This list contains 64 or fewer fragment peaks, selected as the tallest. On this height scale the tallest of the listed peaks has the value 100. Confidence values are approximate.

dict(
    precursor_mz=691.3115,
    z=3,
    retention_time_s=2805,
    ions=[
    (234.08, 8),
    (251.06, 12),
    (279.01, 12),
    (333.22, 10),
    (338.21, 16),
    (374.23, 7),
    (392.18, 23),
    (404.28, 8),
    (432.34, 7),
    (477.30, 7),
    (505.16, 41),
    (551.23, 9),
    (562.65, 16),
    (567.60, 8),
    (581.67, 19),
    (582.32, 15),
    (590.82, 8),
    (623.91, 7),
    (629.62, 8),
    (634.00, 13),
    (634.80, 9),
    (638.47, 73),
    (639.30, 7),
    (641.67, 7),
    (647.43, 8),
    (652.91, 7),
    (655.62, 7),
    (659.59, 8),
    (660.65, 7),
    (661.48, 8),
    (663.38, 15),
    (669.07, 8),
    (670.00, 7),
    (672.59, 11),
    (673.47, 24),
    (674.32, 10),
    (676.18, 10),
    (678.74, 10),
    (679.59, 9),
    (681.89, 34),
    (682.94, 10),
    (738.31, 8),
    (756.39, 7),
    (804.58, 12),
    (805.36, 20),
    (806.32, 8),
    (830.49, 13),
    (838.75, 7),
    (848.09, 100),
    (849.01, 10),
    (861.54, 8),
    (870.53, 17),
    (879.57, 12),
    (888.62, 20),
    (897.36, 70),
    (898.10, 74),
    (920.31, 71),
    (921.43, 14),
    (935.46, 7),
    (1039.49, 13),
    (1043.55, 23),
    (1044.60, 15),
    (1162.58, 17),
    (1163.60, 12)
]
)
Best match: N(+0.98)YVSDKEDSLDDEEVVSK - 95%
Calculated monoisotopic mass: 2070.9117 Da
Mass error: +0.5 ppm
Explained intensity: 36%
Bond coverage: 10 of 17
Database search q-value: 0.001
Measured neutral mass: 2070.913 Da
Stretches of unproven order: N1-Y2, D5-S9, D12-E13, S17-K18
Peak assignments:
y2 234.08
y3 333.22
y4 432.34
y7 805.36
y8 920.31
y14^2 804.58
y15^2 848.09
y16^2 897.36
b2 279.01
b9 1039.49
b13^2 756.39
b15^2 870.53
y15-H2O^2 838.75
b15-H2O^2 861.54
a2 251.06
y7 M+1 806.32
y8 M+1 921.43

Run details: Source species: Clostridioides difficile 050-P50-2011. The sample: material: cells (cytoplasmic proteome); genotype: wild type; treatment: high iron; dose: 15 µM iron; time: exponential growth phase; medium: Clostridium difficile minimal medium (CDMM). Peptides were generated by digestion with trypsin. Setup: LTQ Orbitrap Elite, CID. Fragments were measured at unit resolution, so match them within 0.5 m/z.